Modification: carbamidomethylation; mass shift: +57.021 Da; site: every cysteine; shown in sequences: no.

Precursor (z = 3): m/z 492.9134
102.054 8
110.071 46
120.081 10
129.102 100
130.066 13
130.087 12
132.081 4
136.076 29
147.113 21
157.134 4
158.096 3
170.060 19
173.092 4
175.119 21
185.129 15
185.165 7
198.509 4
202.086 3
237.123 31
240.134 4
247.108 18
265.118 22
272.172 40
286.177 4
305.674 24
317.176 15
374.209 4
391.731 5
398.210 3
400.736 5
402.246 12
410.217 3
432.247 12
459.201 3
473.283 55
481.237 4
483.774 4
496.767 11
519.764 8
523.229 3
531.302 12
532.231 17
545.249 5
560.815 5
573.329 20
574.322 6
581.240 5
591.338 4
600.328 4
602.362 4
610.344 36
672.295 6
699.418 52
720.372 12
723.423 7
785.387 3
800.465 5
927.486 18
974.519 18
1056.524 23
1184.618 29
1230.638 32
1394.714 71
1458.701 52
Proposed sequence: EYKEGM[+15.9949]IHANIR
Conf.: almost certain, 99%
Molecular formula: C63H101N19O20S; Theoretical neutral mass: 1475.7191 Da; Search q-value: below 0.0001; Taxon: Sordaria macrospora; Measured neutral mass: 1475.718 Da; Residues the ladder does not order: E1-Y2, G5-M6, N10-I11
Ion assignments:
- 473.283: y4
- 110.071: immonium H
- 610.344: y5
- 136.076: immonium Y
- 1184.618: y10
- 305.674: y5 2+
- 1056.524: y9
- 265.118: a2
- 175.119: y1
- 927.486: y8
- 402.246: y3
- 519.764: y9-H2O 2+
- 102.054: a1
- 723.423: y6
- 158.096: y1-NH3

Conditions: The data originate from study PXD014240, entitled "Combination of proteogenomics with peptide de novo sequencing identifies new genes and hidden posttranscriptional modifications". Species of origin: Sordaria macrospora. Protease: trypsin.